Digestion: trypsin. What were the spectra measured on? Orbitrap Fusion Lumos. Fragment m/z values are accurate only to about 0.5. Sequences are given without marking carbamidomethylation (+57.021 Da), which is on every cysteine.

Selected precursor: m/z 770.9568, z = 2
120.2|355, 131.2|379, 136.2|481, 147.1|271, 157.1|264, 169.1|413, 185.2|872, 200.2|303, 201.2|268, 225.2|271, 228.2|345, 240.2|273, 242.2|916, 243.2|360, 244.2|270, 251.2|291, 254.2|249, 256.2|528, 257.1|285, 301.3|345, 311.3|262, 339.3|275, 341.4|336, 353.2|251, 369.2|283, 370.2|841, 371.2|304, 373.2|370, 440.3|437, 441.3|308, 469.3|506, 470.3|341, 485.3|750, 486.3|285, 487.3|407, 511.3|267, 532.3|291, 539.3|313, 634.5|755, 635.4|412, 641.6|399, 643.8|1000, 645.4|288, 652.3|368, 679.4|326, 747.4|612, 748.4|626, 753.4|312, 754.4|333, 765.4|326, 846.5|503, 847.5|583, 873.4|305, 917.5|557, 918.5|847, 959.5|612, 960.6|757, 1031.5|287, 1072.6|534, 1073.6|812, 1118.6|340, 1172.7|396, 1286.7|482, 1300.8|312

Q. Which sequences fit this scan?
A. LQQVISNLLSNAIK
Reliability: 0.99
Other contenders: none

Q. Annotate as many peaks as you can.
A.
mz,ion
147.1,y1
225.2,b2-NH3
242.2,b2
353.2,b3-NH3
370.2,b3
371.2,b3 isotope
469.3,b4
532.3,y5
645.4,y6
652.3,b6-NH3
959.5,y9
1072.6,y10

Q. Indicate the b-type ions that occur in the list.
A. b2, b3 and b4.

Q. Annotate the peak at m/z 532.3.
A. Peak at m/z 532.3, assigned y5: the last 5 residues (SNAIK), charge 1+.

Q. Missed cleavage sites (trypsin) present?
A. Missed cleavages: none.